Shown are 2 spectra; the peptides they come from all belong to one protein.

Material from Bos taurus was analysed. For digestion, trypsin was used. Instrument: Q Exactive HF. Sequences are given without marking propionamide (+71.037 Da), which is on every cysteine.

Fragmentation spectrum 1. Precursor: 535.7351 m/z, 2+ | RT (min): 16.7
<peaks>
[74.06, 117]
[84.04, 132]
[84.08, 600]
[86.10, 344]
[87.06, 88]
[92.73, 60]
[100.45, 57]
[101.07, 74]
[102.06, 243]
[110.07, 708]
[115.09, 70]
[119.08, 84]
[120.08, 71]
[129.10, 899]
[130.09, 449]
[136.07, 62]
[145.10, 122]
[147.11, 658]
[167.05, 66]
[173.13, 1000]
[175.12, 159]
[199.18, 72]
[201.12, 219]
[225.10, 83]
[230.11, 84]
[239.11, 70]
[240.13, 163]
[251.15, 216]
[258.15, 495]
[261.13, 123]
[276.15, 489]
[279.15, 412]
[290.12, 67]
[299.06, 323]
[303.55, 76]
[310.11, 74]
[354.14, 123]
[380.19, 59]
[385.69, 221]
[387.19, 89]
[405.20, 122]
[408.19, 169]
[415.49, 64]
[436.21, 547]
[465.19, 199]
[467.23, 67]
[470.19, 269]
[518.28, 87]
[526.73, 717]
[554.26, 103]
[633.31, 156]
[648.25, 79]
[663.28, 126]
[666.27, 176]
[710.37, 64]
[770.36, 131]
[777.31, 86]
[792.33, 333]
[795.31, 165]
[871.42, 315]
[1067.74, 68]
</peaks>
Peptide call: [Formyl]-LHEEEEEK
Estimated confidence: 90%
Peak assignments: 84.04 = immonium E-H2O, 84.08 = immonium K-NH3, 86.10 = immonium L/I, 102.06 = immonium E, 110.07 = immonium H, 129.10 = y1-H2O, 130.09 = y1-NH3, 147.11 = y1, 251.15 = a2, 258.15 = y2-H2O, 261.13 = b2-H2O, 276.15 = y2, 279.15 = b2, 380.19 = a3, 387.19 = y3-H2O, 405.20 = y3, 408.19 = b3, 465.19 = y7 2+, 526.73 = precursor-H2O 2+, 648.25 = b5-H2O, 663.28 = y5, 666.27 = b5, 777.31 = b6-H2O, 792.33 = y6, 795.31 = b6

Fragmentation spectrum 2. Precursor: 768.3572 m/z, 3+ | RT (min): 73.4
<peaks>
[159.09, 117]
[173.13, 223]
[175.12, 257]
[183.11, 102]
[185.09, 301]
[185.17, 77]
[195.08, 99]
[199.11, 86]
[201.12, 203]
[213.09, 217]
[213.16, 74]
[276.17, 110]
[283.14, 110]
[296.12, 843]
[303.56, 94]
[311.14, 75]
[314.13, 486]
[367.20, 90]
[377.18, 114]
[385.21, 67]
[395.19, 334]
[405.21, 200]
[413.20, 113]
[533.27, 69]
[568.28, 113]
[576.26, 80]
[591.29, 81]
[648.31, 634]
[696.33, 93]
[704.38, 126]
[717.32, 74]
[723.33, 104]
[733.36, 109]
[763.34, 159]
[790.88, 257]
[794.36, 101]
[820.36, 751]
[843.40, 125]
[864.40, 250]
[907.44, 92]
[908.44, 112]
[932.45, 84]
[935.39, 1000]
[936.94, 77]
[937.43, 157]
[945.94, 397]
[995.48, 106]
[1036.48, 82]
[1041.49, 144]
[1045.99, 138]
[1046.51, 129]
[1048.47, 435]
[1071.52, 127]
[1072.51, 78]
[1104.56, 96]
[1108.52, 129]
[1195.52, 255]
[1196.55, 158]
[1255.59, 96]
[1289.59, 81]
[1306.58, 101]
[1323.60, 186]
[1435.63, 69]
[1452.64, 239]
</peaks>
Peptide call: DPTVYFKEQFLDGDGWTER
Estimated confidence: 99%
Peak assignments: 159.09 = immonium W, 173.13 = internal-TV-CO, 175.12 = y1, 183.11 = internal-TV-H2O, 185.09 = a2, 195.08 = b2-H2O, 199.11 = internal-PT, 201.12 = internal-TV, 213.09 = b2, 276.17 = internal-FK, 283.14 = internal-YF-CO, 296.12 = b3-H2O, 311.14 = internal-YF, 314.13 = b3, 385.21 = a4, 395.19 = b4-H2O, 405.21 = y3, 413.20 = b4, 533.27 = internal-FKEQ, 576.26 = b5, 591.29 = y4, 648.31 = y5, 723.33 = b6, 733.36 = b12-H2O 2+, 763.34 = y6, 790.88 = y13 2+, 820.36 = y7, 864.40 = y14 2+, 935.39 = y8, 936.94 = y15-H2O 2+, 937.43 = y15-NH3 2+, 945.94 = y15 2+, 995.48 = y16 2+, 1045.99 = y17 2+, 1048.47 = y9, 1108.52 = b9, 1195.52 = y10, 1255.59 = b10, 1306.58 = y11-NH3, 1323.60 = y11, 1435.63 = y12-NH3, 1452.64 = y12

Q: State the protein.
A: Calreticulin (CALR, P52193).

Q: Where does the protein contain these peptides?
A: DPTVYFKEQFLDGDGWTER (18-36), LHEEEEEK (367-374).

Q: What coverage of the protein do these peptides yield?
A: Together they cover 27 out of 417 residues (6%).